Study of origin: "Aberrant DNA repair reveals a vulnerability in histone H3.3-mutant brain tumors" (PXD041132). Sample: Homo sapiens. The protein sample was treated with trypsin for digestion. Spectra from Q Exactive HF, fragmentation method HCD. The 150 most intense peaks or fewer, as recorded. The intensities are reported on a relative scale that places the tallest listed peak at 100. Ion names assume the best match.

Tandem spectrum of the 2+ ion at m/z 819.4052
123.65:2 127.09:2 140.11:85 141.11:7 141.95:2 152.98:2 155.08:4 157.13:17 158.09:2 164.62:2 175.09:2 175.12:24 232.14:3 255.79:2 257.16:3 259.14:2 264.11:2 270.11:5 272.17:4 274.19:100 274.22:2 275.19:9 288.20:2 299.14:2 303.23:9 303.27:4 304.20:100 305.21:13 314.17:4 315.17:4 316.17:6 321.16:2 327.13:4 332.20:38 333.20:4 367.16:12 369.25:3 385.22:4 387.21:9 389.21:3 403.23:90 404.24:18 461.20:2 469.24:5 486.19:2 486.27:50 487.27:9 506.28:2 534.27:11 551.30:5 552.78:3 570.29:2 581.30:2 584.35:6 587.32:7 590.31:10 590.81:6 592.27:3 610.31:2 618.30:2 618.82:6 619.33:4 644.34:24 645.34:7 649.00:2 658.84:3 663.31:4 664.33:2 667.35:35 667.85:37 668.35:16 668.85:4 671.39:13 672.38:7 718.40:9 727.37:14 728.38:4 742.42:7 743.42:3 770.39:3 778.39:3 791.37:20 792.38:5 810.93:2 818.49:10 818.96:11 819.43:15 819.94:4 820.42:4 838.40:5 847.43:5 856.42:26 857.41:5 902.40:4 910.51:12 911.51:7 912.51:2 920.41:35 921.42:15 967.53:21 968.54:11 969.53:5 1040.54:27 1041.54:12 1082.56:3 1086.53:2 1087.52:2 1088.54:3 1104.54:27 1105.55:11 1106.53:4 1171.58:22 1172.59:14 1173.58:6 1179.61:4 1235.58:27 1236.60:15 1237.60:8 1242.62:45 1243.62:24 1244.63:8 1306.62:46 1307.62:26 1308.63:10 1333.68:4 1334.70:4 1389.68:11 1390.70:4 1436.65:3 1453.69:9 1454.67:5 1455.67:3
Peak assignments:
157.13 a1+
158.09 y1-NH3+
175.12 y1+
257.16 y2-NH3+
274.19 y2+
275.19 y2+ isotope
304.20 a2+
305.21 a2+ isotope
314.17 int(K[Propionyl]E)
315.17 b2-NH3+
316.17 int(MK[Propionyl])
332.20 b2+
333.20 b2+ isotope
385.22 b3-H2O+
387.21 int(AMK[Propionyl])
389.21 y3+
403.23 b3+
404.24 b3+ isotope
461.20 int(K[Propionyl]EM[Oxidation])
469.24 y4-NH3+
486.27 y4+
487.27 y4+ isotope
534.27 b4+
552.78 y9++
570.29 y5-NH3+
587.32 y5+
618.30 y10++
644.34 y6+
645.34 y6+ isotope
718.40 b5+
727.37 y7-CH4SO+
791.37 y7+
792.38 y7+ isotope
847.43 b6+
856.42 y8-CH4SO+
902.40 y8-H2O+
920.41 y8+
921.42 y8+ isotope
1040.54 y9-CH4SO+
1041.54 y9-CH4SO+ isotope
1086.53 y9-H2O+
1087.52 y9-NH3+
1088.54 b9-CH4SO+
1104.54 y9+
1105.55 y9+ isotope
1171.58 y10-CH4SO+
1172.59 y10-CH4SO+ isotope
1235.58 y10+
1242.62 y11-CH4SO+
1243.62 y11-CH4SO+ isotope
1244.63 y11-CH4SO+ 2nd isotope
1306.62 y11+
1307.62 y11+ isotope
1308.63 y11+ 2nd isotope
1389.68 y12-CH4SO+
1436.65 y12-NH3+
1453.69 y12+
Leading candidate: K[Propionyl]FAMK[Propionyl]EM[Oxidation]GTPDVR
Confidence in the match: very likely, 90%
Calculated mass: 1636.7953 Da
Precursor error: +0.3 ppm
Explained intensity: 66%
Backbone bonds with an ion: 12 of 12
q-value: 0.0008
From protein: Large ribosomal subunit protein eL31 (RPL31, P62899)
Protein's organism: Homo sapiens
Order not fixed by the main ion series: none